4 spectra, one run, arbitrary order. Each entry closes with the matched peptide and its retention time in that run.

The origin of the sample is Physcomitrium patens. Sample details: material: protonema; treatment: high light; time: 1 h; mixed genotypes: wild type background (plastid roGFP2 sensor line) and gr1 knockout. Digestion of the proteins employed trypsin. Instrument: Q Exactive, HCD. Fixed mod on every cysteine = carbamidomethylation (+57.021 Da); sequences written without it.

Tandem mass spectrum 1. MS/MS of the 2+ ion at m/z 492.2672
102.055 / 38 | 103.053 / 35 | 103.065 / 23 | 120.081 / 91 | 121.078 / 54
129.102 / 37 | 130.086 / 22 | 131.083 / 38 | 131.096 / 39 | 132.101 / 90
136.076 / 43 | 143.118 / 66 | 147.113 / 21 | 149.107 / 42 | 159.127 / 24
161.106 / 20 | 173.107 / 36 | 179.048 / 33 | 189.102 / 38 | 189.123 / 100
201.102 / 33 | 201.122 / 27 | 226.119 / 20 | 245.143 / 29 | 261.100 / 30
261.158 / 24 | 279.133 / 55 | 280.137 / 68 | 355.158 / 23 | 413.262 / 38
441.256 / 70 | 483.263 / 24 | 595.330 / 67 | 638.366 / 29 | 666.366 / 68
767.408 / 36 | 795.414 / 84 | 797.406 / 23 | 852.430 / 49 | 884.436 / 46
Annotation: E immonium 102.055, y1 132.101, y2 189.123, PGA internal 226.119, PGAE internal 355.158, a4 413.262, b4 441.256, precursor-H2O 2+ 483.263, b6 595.330, b7 666.366, b8 795.414, b9 852.430
Match: RGNLPGAEGL
Confidence in the match: 0.99
Elution time: 84.5 minutes

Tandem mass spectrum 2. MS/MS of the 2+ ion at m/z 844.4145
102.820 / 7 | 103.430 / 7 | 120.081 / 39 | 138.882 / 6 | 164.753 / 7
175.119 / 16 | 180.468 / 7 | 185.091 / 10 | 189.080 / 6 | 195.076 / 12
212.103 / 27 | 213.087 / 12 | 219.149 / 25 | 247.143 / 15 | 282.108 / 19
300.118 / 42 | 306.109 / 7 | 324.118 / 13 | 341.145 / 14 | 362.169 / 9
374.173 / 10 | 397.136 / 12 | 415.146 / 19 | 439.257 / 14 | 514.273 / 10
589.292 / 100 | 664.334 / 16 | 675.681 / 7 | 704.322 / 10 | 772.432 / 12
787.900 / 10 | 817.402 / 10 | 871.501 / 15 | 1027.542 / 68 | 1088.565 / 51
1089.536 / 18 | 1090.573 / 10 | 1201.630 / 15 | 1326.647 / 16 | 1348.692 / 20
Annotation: F immonium 120.081, y1 175.119, PS internal 185.091, DP internal 213.087, a2 219.149, b2 247.143, DPS-H2O internal 282.108, DPS internal 300.118, b3 362.169, DPSD internal 415.146, DPIL internal 439.257, y8 2+ 514.273, y4 589.292, y5 704.322, y6 817.402, y8 1027.542, y11 1326.647
Match: VFDPSDPILDPMWR
Confidence in the match: 0.99
Elution time: 173.1 minutes

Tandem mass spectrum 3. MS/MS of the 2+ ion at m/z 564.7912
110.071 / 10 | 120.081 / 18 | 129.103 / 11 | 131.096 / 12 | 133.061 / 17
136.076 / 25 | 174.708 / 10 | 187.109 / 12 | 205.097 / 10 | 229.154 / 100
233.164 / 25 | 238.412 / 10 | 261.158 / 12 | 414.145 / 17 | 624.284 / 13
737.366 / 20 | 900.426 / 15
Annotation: H immonium 110.071, Y immonium 136.076, y2 229.154, b3 414.145, b5 624.284, b6 737.366, b7 900.426
Match: M[+15.9949]EHPLLYPL
Confidence in the match: 0.99
Elution time: 140.0 minutes

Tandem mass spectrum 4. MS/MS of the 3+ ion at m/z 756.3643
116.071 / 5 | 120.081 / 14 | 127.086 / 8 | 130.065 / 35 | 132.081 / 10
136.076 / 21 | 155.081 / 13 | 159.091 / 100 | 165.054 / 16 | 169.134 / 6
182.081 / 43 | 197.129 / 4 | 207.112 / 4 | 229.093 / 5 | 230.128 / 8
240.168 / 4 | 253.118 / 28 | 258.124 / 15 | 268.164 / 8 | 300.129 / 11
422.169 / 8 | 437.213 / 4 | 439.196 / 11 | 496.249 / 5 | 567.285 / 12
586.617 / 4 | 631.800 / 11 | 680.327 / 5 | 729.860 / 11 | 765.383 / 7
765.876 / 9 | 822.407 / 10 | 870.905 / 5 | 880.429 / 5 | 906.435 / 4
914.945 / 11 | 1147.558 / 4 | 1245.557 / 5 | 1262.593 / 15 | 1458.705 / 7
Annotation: a2 127.086, Y immonium 136.076, b2 155.081, W immonium 159.091, PV-CO internal 169.134, y1 182.081, PV internal 197.129, NN internal 229.093, AW-CO internal 230.128, a3 240.168, y2 253.118, AW internal 258.124, b3 268.164, ANN internal 300.129, DHLA internal 437.213, y3 439.196, PVANN internal 496.249, PVANNA internal 567.285, b12 2+ 631.800, b13 2+ 680.327, b14 2+ 729.860, b15 2+ 765.383, b16 2+ 822.407, b17-NH3 2+ 870.905, b18-NH3 2+ 906.435, b18 2+ 914.945, b11 1147.558, b12-NH3 1245.557, b12 1262.593, b14 1458.705
Match: GPLENLSDHLADPVANNAWAY
Confidence in the match: 0.99
Elution time: 172.9 minutes